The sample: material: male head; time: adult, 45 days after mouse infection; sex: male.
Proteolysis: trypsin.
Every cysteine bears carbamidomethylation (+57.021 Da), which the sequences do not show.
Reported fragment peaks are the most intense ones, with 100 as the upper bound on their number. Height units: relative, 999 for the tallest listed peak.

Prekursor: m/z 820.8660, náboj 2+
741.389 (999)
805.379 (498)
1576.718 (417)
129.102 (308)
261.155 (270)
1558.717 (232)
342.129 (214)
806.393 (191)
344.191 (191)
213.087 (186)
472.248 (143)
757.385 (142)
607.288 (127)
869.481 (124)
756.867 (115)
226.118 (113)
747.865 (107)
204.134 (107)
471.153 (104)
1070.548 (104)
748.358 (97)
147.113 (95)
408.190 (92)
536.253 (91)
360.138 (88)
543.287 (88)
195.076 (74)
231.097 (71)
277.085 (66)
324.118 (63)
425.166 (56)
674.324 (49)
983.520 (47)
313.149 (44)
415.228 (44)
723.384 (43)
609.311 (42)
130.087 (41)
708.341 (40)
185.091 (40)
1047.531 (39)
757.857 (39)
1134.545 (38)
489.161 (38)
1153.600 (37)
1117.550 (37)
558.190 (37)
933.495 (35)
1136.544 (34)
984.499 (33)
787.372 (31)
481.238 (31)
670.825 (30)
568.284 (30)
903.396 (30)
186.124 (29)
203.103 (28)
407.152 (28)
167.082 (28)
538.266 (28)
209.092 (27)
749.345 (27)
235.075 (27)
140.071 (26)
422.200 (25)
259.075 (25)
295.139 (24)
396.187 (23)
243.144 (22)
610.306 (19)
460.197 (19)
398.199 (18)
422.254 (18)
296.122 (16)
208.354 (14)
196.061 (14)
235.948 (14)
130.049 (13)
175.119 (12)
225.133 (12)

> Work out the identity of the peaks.
129.102 y1-H2O, 130.087 y1-NH3, 147.113 y1, 186.124 y2-H2O, 203.103 a2, 204.134 y2, 213.087 b2-H2O, 231.097 b2, 243.144 y3-H2O, 261.155 y3, 342.129 b3-H2O, 344.191 y4-CH4SO, 360.138 b3, 408.190 y4, 415.228 y5-CH4SO, 472.248 y6-CH4SO, 489.161 b4-H2O, 536.253 y6, 543.287 y7-CH4SO, 607.288 y7, 708.341 y8, 741.389 y9-CH4SO, 787.372 y9-H2O, 805.379 y9, 869.481 y10-CH4SO, 933.495 y10, 983.520 y11-CH4SO, 1047.531 y11, 1117.550 y12-NH3, 1134.545 y12

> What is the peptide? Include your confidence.
ETEM(+15.99)SNKPTAGAM(+15.99)GGK
Confidence in the match: 0.99

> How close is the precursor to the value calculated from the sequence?
m/z (calc) = 820.8664; error = -0.4 ppm.